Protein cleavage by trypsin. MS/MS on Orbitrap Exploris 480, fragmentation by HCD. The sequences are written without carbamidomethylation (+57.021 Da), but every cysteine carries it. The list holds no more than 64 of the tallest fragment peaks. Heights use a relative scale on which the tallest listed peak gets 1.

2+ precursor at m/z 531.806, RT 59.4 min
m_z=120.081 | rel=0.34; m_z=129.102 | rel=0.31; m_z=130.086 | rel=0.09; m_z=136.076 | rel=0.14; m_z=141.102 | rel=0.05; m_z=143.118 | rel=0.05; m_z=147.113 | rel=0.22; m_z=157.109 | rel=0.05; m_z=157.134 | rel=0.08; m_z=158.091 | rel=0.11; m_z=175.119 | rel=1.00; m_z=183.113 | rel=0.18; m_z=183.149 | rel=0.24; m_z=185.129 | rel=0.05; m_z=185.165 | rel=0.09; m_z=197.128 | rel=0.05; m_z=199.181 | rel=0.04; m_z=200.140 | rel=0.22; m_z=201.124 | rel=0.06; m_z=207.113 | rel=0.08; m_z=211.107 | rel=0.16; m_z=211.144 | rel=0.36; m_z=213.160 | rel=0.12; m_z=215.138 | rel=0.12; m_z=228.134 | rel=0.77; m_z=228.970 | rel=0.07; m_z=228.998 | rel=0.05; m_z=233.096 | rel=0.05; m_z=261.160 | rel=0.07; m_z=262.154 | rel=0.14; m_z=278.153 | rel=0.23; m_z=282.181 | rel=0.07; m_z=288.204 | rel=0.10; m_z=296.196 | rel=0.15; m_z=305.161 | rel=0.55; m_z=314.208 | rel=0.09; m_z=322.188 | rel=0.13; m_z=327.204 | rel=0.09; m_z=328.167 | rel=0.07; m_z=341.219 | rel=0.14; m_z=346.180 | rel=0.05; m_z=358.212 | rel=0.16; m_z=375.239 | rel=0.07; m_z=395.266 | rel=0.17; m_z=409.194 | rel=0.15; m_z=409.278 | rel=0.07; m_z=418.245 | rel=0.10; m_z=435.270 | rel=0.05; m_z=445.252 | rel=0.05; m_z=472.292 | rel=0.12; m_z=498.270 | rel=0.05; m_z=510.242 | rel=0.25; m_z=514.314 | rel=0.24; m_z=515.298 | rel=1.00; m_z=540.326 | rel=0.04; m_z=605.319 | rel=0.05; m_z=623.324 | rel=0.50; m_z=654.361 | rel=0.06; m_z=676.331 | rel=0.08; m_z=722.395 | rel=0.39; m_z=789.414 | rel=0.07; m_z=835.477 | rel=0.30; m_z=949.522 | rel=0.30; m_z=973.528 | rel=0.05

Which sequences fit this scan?
INLVLTMMK
Confidence: 99%
Also possible: -

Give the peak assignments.
147.113: y1 | 278.153: y2 | 409.194: y3 | 510.242: y4 | 623.324: y5 | 722.395: y6 | 835.477: y7 | 418.245: y7++ | 949.522: y8 | 228.134: b2 | 341.219: b3 | 129.102: y1-H2O | 130.086: y1-NH3 | 605.319: y5-H2O | 211.107: b2-NH3 | 200.140: a2 | 296.196: internal-VLT-H2O | 314.208: internal-VLT | 327.204: internal-NLV | 328.167: internal-LTM-H2O | 346.180: internal-LTM

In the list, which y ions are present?
y1, y2, y3, y4, y5, y6, y7 and y8.